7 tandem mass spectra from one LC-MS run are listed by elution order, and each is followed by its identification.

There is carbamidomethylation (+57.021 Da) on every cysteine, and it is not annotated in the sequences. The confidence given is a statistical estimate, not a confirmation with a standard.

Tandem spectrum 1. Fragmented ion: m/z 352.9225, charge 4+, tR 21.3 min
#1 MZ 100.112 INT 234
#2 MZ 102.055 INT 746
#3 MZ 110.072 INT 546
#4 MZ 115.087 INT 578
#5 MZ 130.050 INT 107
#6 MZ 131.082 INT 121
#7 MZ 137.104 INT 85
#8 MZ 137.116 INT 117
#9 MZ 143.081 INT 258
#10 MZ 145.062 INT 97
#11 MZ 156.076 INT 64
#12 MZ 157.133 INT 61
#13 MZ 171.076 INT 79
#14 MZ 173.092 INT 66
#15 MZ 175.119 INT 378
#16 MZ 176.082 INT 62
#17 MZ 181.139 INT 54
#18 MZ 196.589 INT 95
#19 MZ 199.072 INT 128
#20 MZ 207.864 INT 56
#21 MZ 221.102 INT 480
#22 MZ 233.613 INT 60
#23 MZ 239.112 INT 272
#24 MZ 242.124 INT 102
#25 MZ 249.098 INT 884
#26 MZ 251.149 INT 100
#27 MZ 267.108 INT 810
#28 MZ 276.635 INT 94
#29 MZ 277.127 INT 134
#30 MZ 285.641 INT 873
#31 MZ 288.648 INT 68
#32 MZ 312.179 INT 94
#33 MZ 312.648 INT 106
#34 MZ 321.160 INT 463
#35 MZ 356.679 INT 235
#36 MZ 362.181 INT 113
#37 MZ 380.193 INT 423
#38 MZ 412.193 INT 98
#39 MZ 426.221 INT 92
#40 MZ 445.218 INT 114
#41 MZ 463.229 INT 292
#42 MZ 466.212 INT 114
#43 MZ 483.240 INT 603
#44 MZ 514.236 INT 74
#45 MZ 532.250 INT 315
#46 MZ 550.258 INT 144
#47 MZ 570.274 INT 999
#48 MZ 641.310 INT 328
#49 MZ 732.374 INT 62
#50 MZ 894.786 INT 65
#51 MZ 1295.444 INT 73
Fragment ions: 175.119 -> y1, 312.179 -> y2, 426.221 -> y3, 483.240 -> y4, 242.124 -> y4 2+, 570.274 -> y5, 285.641 -> y5 2+, 641.310 -> y6, 321.160 -> y6 2+, 356.679 -> y7 2+, 267.108 -> b2, 380.193 -> b3, 412.193 -> b12 3+, 466.212 -> y4-NH3, 233.613 -> y4-NH3 2+, 276.635 -> y5-H2O 2+, 277.127 -> y5-NH3 2+, 312.648 -> y6-NH3 2+, 249.098 -> b2-H2O, 362.181 -> b3-H2O, 463.229 -> b4-H2O, 550.258 -> b5-H2O, 102.055 -> a1, 239.112 -> a2, 115.087 -> AA-CO internal, 143.081 -> AA internal, 145.062 -> SG internal, 251.149 -> HL internal, 110.072 -> imm(H)
Possible sequences:
* EHLTSEAASGNHR (0.90)
Calculated monoisotopic mass: 1407.6491 Da
Cleavages seen: 9 of 12

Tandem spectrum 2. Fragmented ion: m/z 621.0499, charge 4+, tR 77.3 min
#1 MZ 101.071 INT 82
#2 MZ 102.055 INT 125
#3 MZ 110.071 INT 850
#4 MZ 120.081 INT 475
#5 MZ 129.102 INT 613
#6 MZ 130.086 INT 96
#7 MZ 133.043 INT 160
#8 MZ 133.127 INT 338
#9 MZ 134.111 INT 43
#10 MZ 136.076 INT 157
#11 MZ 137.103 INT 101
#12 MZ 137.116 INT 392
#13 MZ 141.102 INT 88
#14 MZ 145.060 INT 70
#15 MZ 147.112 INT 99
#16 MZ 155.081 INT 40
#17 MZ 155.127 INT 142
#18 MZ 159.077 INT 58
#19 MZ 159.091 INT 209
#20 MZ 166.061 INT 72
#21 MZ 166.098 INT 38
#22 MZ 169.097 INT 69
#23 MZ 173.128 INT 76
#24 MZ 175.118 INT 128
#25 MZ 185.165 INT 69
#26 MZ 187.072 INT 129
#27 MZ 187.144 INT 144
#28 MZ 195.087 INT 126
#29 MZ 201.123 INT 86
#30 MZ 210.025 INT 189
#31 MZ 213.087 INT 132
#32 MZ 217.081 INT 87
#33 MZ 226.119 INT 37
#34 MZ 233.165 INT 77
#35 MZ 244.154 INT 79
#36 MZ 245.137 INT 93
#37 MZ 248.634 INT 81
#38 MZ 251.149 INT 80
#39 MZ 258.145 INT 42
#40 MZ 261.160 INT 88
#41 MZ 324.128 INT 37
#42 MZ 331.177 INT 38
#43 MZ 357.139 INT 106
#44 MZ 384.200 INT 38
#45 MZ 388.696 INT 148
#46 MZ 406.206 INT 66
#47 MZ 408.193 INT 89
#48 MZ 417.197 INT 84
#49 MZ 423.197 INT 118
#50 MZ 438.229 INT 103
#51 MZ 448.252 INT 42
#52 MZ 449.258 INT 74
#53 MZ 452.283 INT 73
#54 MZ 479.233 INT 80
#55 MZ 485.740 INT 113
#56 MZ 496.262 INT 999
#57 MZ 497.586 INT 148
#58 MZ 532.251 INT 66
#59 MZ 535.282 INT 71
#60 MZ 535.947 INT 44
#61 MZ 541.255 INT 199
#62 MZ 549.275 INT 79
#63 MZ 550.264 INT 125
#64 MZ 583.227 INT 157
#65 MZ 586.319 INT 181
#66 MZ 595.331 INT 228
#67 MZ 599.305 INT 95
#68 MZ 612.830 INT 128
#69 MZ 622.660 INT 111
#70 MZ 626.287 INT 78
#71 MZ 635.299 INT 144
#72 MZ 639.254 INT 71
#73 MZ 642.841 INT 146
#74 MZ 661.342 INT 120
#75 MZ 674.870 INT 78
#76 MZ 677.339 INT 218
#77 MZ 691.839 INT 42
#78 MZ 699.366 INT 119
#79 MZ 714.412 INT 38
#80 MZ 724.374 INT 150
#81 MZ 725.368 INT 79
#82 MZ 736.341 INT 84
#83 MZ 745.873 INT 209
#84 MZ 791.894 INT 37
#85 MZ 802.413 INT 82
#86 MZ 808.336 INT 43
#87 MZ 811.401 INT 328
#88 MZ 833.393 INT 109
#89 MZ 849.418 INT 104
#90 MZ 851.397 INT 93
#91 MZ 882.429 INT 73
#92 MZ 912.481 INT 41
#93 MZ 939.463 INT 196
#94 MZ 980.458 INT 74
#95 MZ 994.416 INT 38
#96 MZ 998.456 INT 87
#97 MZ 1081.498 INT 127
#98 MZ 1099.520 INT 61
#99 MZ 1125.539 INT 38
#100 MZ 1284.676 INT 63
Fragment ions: 175.118 -> y1, 496.262 -> y4, 248.634 -> y4 2+, 595.331 -> y5, 724.374 -> y6, 811.401 -> y7, 406.206 -> y7 2+, 882.429 -> y8, 939.463 -> y9, 1125.539 -> y11, 635.299 -> y13 2+, 691.839 -> y14 2+, 549.275 -> b5, 677.339 -> b7, 851.397 -> b9, 998.456 -> b10, 1099.520 -> b11, 550.264 -> b11 2+, 479.233 -> y4-NH3, 626.287 -> y13-H2O 2+, 532.251 -> b5-NH3, 833.393 -> b9-H2O, 417.197 -> b9-H2O 2+, 980.458 -> b10-H2O, 1081.498 -> b11-H2O, 541.255 -> b11-H2O 2+, 145.060 -> GS internal, 159.077 -> AS internal, 187.072 -> GE internal, 217.081 -> SE internal, 251.149 -> HL internal, 258.145 -> LGS internal, 102.055 -> imm(E), 110.071 -> imm(H), 120.081 -> imm(F)
Possible sequences:
* PSNHLAGSSFTLGSGEGASEVPHSR (0.99)
Calculated monoisotopic mass: 2480.1680 Da
Cleavages seen: 14 of 24

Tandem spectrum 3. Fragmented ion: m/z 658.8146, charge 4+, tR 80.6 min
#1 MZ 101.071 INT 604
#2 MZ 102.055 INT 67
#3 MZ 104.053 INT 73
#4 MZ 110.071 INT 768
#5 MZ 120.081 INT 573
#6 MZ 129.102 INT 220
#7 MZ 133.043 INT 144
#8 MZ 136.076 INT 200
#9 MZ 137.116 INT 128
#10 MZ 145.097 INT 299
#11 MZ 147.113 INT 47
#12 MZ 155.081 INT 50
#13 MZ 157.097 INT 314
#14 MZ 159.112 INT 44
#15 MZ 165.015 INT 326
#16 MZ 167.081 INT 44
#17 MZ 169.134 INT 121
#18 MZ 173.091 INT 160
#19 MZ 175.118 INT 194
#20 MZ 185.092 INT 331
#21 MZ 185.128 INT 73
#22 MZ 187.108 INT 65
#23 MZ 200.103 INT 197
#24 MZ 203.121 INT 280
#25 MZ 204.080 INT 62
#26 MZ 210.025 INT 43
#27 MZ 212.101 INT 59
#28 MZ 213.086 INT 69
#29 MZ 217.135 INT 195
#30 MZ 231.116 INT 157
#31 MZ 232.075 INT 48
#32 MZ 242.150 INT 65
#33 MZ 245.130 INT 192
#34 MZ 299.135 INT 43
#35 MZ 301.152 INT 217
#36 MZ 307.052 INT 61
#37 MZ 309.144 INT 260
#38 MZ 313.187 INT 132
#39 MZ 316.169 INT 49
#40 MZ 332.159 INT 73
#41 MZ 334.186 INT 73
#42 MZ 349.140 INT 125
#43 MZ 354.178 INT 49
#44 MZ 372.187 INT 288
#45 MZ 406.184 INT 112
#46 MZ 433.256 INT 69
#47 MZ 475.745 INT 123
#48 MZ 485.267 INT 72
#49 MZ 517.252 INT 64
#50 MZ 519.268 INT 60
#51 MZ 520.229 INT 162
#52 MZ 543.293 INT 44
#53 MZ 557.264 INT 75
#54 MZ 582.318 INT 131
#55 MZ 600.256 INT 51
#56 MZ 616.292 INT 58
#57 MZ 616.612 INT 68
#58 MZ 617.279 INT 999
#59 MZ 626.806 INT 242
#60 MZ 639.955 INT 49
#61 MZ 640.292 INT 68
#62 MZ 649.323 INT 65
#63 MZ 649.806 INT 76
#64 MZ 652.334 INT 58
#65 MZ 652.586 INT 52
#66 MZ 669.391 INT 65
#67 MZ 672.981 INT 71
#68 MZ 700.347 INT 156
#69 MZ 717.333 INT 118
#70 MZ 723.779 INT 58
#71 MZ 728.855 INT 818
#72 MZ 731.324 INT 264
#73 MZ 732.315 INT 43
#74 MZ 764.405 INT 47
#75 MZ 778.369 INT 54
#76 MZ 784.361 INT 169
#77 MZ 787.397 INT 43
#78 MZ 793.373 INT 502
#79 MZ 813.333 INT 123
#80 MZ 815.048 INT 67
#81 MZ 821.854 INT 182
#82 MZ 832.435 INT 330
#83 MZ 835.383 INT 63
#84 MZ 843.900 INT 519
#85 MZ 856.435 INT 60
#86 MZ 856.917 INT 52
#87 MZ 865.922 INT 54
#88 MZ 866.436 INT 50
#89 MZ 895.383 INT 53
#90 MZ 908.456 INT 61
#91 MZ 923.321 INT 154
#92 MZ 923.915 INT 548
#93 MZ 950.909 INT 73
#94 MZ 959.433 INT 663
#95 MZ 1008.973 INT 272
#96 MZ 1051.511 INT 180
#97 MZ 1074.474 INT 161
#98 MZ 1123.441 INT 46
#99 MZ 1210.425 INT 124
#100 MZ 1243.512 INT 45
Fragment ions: 175.118 -> y1, 543.293 -> y5, 475.745 -> y9 2+, 519.268 -> y10 2+, 626.806 -> y12 2+, 700.347 -> y13 2+, 728.855 -> y14 2+, 793.373 -> y15 2+, 843.900 -> y16 2+, 923.915 -> y17 2+, 616.292 -> y17 3+, 959.433 -> y18 2+, 639.955 -> y18 3+, 1008.973 -> y19 2+, 672.981 -> y19 3+, 1074.474 -> y20 2+, 173.091 -> b2, 301.152 -> b3, 372.187 -> b4, 485.267 -> b5, 784.361 -> y15-H2O 2+, 835.383 -> y16-NH3 2+, 950.909 -> y18-NH3 2+, 155.081 -> b2-H2O, 354.178 -> b4-H2O, 145.097 -> a2, 185.128 -> AI internal, 200.103 -> AQ internal, 203.121 -> MV-CO internal, 204.080 -> AC-CO internal, 217.135 -> IM-CO internal, 231.116 -> MV internal, 232.075 -> AC internal, 245.130 -> IM internal, 313.187 -> QAI internal, 316.169 -> AIM internal, 101.071 -> imm(Q), 102.055 -> imm(E), 104.053 -> imm(M), 110.071 -> imm(H), 120.081 -> imm(F), 133.043 -> imm(C(cam)), 640.292 -> y18 3+ isotope
Possible sequences:
* TAQAIMVACTEGFSQSHGGRPEAAR (0.99)
Calculated monoisotopic mass: 2631.2282 Da
Cleavages seen: 16 of 24

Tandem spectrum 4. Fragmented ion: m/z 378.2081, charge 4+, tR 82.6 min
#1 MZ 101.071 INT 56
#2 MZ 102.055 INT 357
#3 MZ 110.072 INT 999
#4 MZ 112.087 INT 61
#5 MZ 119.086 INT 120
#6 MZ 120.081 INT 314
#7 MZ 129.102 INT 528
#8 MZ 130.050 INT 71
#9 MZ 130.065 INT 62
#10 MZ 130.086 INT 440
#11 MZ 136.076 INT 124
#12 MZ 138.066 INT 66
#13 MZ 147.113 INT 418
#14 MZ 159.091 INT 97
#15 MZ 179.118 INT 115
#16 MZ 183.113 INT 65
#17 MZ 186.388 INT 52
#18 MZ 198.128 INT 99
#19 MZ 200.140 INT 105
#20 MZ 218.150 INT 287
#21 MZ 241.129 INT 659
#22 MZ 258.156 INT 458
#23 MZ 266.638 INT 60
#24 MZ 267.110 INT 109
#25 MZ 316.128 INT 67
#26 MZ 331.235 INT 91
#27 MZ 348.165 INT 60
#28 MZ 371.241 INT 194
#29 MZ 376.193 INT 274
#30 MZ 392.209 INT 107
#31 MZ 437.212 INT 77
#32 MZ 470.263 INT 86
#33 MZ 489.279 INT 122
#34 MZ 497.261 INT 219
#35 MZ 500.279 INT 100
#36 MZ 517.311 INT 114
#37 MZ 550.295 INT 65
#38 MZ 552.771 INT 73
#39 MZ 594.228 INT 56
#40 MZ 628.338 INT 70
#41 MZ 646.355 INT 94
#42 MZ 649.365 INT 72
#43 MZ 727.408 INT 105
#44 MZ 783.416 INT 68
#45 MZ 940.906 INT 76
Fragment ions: 147.113 -> y1, 218.150 -> y2, 331.235 -> y3, 517.311 -> y4, 646.355 -> y5, 783.416 -> y6, 392.209 -> y6 2+, 470.263 -> y11 3+, 258.156 -> b2, 371.241 -> b3, 500.279 -> b4, 628.338 -> b5, 727.408 -> b6, 497.261 -> b8 2+, 129.102 -> y1-H2O, 130.086 -> y1-NH3, 200.140 -> y2-H2O, 241.129 -> b2-NH3, 267.110 -> HE internal, 316.128 -> EW internal, 101.071 -> imm(Q), 102.055 -> imm(E), 110.072 -> imm(H), 112.087 -> imm(R-NH3), 159.091 -> imm(W)
Possible sequences:
* TRLEQVHEWLAK (0.99)
Calculated monoisotopic mass: 1508.8100 Da
Cleavages seen: 11 of 11

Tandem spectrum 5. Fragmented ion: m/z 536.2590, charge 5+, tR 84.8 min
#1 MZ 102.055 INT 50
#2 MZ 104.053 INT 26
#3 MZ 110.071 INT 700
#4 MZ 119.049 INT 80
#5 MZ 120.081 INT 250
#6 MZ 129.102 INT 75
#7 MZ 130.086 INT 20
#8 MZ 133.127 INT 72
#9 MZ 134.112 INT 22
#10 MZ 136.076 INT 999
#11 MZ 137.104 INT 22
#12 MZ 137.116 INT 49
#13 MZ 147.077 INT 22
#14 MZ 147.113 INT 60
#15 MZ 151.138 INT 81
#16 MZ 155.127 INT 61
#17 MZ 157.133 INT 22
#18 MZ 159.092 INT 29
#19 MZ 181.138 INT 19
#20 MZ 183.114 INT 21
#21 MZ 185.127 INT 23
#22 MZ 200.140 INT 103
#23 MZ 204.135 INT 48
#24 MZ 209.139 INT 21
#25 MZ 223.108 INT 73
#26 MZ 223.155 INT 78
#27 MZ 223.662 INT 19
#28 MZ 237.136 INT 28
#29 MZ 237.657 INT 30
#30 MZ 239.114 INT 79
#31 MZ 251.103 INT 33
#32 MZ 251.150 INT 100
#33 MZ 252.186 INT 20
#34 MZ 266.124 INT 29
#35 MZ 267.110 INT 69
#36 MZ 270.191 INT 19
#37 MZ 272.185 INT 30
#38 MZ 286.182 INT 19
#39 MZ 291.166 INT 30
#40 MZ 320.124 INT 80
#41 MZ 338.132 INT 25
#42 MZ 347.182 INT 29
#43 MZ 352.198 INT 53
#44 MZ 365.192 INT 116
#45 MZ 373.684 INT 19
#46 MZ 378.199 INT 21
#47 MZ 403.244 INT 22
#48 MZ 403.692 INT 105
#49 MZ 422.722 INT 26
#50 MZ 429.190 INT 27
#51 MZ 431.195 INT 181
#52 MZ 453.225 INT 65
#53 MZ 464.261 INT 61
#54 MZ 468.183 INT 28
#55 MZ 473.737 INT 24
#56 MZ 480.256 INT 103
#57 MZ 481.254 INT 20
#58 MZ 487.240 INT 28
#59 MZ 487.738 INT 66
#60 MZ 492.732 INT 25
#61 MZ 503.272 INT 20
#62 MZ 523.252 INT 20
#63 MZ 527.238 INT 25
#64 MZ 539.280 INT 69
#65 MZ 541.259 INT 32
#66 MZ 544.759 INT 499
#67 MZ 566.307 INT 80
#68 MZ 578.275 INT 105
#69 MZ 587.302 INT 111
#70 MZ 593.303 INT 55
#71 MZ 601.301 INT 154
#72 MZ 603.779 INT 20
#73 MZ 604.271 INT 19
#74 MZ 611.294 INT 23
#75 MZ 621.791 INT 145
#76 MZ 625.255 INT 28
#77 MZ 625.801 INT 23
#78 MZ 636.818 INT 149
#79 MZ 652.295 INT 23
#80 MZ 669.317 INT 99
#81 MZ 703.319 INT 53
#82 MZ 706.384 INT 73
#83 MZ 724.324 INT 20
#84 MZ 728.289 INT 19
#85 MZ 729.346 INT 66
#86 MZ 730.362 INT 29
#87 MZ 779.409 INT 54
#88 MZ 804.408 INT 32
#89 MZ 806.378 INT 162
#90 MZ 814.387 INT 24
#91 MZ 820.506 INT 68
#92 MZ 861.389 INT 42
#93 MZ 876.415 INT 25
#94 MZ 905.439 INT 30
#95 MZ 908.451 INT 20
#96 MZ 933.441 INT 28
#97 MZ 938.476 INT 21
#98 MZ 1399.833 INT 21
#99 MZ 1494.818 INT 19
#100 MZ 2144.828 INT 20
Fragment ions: 147.113 -> y1, 204.135 -> y2, 291.166 -> y3, 378.199 -> y4, 541.259 -> y5, 669.317 -> y6, 806.378 -> y7, 403.692 -> y7 2+, 905.439 -> y8, 453.225 -> y8 2+, 578.275 -> y10 2+, 621.791 -> y11 2+, 703.319 -> y12 2+, 365.192 -> b3, 464.261 -> b4, 422.722 -> b8 2+, 487.240 -> b9 2+, 544.759 -> b10 2+, 601.301 -> b11 2+, 636.818 -> b12 2+, 129.102 -> y1-H2O, 130.086 -> y1-NH3, 523.252 -> y5-H2O, 652.295 -> y6-NH3, 347.182 -> b3-H2O, 200.140 -> a2, 157.133 -> LA-CO internal, 185.127 -> LA internal, 209.139 -> HV-CO internal, 223.108 -> YS-CO internal, 223.155 -> IH-CO internal, 237.136 -> HV internal, 239.114 -> HE-CO internal, 251.103 -> YS internal, 251.150 -> IH internal, 266.124 -> HQ internal, 267.110 -> HE internal, 320.124 -> YSS-H2O internal, 338.132 -> YSS internal, 429.190 -> HQY internal, 102.055 -> imm(E), 110.071 -> imm(H), 136.076 -> imm(Y)
Possible sequences:
* NIHVATAHEDLAYSSYVHQYSSGK (0.99)
Calculated monoisotopic mass: 2676.2568 Da
Cleavages seen: 17 of 23

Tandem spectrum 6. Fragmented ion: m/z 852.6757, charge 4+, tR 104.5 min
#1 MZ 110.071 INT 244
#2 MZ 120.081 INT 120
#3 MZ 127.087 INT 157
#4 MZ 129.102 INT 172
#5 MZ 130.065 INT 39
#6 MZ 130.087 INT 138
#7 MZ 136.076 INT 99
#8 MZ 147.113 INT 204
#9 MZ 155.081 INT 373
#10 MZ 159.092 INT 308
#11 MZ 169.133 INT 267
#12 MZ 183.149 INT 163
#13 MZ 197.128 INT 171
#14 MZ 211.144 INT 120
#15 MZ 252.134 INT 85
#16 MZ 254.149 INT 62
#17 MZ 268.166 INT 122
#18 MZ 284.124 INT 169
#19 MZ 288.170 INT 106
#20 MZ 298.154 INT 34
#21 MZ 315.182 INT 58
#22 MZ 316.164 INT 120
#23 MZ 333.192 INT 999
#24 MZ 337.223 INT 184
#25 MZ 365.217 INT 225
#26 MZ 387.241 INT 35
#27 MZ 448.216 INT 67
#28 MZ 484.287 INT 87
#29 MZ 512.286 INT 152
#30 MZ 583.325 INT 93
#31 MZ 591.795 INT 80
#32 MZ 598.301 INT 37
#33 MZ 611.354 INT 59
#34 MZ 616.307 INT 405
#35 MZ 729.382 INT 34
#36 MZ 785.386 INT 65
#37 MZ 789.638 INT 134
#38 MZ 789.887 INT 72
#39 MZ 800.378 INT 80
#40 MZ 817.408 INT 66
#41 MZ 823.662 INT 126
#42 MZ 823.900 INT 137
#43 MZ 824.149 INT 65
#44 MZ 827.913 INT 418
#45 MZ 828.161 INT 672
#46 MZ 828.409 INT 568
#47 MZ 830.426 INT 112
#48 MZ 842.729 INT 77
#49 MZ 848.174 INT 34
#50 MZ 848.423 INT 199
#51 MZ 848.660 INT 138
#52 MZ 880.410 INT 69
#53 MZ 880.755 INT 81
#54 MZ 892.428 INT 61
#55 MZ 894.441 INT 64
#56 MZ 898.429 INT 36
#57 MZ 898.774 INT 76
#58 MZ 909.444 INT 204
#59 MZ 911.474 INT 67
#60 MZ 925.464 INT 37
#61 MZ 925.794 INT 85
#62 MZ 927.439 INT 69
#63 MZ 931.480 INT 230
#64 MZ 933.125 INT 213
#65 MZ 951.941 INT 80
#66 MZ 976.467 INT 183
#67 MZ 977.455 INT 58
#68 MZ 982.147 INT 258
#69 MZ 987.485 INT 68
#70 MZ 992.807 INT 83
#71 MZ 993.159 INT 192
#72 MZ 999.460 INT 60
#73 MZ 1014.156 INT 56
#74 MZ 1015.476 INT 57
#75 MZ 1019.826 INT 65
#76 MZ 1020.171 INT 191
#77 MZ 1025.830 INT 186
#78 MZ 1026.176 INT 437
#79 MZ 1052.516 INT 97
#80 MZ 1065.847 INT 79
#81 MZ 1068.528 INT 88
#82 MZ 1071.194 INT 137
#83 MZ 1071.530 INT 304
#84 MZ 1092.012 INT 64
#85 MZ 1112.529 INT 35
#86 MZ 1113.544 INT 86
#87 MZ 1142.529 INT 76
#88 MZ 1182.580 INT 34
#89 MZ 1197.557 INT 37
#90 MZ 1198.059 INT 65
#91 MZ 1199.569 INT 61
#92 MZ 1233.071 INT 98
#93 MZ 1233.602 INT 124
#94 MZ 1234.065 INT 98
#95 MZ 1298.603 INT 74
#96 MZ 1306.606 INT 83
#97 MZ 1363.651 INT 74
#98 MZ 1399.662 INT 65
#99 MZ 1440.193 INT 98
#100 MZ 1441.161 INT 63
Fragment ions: 147.113 -> y1, 333.192 -> y2, 448.216 -> y3, 616.307 -> y5, 729.382 -> y6, 830.426 -> y7, 931.480 -> y8, 1068.528 -> y9, 1182.580 -> y10, 591.795 -> y10 2+, 1142.529 -> y21 2+, 1199.569 -> y22 2+, 842.729 -> y23 3+, 880.410 -> y24 3+, 1363.651 -> y25 2+, 909.444 -> y25 3+, 933.125 -> y26 3+, 982.147 -> y27 3+, 1019.826 -> y28 3+, 1071.194 -> y30 3+, 197.128 -> b2, 254.149 -> b3, 611.354 -> b6, 1113.544 -> b22 2+, 987.485 -> b29 3+, 1025.830 -> b30 3+, 129.102 -> y1-H2O, 130.087 -> y1-NH3, 315.182 -> y2-H2O, 316.164 -> y2-NH3, 598.301 -> y5-H2O, 169.133 -> a2, 848.174 -> parent-H2O 4+, 848.423 -> parent-NH3 4+, 252.134 -> PGP internal, 268.166 -> GPL internal, 284.124 -> PAD internal, 365.217 -> PGPL internal, 512.286 -> PGPLF internal, 110.071 -> imm(H), 120.081 -> imm(F), 159.092 -> imm(W), 1071.530 -> y30 3+ isotope
Possible sequences:
* VPGPLFASLQNPERPGGAQGHDNHTTLPADWK (0.99)
Calculated monoisotopic mass: 3406.6807 Da
Cleavages seen: 19 of 31

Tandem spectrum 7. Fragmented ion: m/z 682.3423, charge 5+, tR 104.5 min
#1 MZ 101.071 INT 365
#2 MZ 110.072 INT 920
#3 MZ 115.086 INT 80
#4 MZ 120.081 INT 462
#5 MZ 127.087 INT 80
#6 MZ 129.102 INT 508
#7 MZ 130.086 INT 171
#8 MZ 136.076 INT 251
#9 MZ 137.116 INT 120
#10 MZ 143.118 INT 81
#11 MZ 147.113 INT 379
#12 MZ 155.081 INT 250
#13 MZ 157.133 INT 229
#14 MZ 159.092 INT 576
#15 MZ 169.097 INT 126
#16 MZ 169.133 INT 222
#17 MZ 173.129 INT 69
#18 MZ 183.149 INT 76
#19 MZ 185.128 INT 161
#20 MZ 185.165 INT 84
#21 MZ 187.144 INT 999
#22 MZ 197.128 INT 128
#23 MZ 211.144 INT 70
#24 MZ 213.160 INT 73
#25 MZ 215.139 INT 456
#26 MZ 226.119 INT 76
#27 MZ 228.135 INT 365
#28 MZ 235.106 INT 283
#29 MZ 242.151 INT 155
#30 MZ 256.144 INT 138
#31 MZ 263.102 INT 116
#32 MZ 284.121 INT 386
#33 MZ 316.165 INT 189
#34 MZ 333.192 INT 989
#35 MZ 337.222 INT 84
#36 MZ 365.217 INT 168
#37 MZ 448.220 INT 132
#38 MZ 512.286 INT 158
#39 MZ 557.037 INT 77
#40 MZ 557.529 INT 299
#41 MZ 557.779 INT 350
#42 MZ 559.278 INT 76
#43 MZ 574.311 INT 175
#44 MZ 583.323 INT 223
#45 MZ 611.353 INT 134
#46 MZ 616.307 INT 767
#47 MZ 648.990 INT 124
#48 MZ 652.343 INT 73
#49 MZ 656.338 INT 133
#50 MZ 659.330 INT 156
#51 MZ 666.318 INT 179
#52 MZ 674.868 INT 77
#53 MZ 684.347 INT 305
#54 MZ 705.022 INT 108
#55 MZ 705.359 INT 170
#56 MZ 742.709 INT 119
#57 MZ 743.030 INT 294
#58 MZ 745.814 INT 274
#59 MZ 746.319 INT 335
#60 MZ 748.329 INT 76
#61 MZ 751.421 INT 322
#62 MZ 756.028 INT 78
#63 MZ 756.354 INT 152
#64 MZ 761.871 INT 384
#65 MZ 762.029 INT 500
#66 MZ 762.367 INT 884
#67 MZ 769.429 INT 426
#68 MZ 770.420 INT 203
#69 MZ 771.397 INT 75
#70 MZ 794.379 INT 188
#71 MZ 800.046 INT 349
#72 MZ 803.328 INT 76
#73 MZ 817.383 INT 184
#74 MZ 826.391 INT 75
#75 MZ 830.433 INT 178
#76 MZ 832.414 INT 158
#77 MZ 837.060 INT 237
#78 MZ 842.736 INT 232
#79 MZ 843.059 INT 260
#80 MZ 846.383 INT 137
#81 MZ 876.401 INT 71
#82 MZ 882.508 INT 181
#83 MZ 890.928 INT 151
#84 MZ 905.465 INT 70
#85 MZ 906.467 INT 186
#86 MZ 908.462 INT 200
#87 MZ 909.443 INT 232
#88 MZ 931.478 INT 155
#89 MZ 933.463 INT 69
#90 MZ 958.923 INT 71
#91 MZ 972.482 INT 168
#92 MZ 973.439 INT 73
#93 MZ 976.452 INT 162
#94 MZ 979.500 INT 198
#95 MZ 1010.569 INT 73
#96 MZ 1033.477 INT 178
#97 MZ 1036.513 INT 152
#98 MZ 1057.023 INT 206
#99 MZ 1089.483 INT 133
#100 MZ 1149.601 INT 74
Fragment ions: 147.113 -> y1, 333.192 -> y2, 448.220 -> y3, 616.307 -> y5, 830.433 -> y7, 931.478 -> y8, 762.029 -> y21 3+, 800.046 -> y22 3+, 842.736 -> y23 3+, 909.443 -> y25 3+, 197.128 -> b2, 611.353 -> b6, 769.429 -> b8, 882.508 -> b9, 1010.569 -> b10, 742.709 -> b22 3+, 826.391 -> b24 3+, 129.102 -> y1-H2O, 130.086 -> y1-NH3, 316.165 -> y2-NH3, 751.421 -> b8-H2O, 169.133 -> a2, 284.121 -> PAD internal, 365.217 -> PGPL internal, 512.286 -> PGPLF internal, 583.323 -> PGPLFA internal, 101.071 -> imm(Q), 110.072 -> imm(H), 120.081 -> imm(F), 159.092 -> imm(W), 762.367 -> y21 3+ isotope
Possible sequences:
* VPGPLFASLQNPERPGGAQGHDNHTTLPADWK (0.90)
Calculated monoisotopic mass: 3406.6807 Da
Cleavages seen: 14 of 31

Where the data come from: Taxonomy: Homo sapiens. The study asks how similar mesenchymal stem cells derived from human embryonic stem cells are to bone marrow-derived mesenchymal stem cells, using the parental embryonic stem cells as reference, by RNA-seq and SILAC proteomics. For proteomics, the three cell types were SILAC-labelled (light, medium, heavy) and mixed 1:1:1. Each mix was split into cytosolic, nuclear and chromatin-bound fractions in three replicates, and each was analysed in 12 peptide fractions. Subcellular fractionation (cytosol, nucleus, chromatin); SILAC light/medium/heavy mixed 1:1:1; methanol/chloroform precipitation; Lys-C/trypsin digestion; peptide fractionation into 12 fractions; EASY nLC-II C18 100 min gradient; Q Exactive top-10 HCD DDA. Experimental condition: material: cultured cells; method: SILAC triplex (light, medium, heavy), Q Exactive HCD DDA; mixed cell types: embryonic stem cells, embryonic stem cell-derived MSC, bone marrow-derived MSC; extract: cytosolic protein fraction; fraction: 7. Enzyme: trypsin. The spectra were recorded with HCD fragmentation.